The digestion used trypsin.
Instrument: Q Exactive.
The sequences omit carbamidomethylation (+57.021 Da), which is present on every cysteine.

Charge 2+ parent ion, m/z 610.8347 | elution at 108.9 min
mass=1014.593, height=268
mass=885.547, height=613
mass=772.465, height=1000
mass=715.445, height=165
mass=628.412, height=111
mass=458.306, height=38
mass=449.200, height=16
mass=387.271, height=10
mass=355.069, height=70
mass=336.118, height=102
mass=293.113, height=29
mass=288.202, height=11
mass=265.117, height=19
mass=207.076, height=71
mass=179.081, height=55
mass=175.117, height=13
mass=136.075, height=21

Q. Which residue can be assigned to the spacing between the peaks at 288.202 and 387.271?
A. Gap of 99.069 observed, consistent with residue mass 99.068 for valine (V).

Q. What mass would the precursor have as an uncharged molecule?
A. Result 1219.655 Da; calc: (m/z − 1.00728) × 2.

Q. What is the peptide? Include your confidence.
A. (carb)-YELGSGLAVLR - 85%; or other - 15%

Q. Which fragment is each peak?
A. 175.117: y1, 288.202: y2, 387.271: y3, 458.306: y4, 628.412: y6, 715.445: y7, 772.465: y8, 885.547: y9, 1014.593: y10, 207.076: b1, 336.118: b2, 449.200: b3, 179.081: a1, 136.075: immonium Y

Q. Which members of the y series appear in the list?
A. y1, y2, y3, y4, y6, y7, y8, y9 and y10.

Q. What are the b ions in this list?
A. b1, b2 and b3.

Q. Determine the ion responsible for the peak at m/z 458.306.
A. Peak m/z 458.306 -> y4: the last 4 residues (AVLR), charge 1+.

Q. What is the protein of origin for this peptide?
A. Basement membrane-specific heparan sulfate proteoglycan core protein (HSPG2, P98160), residues 3993 to 4003.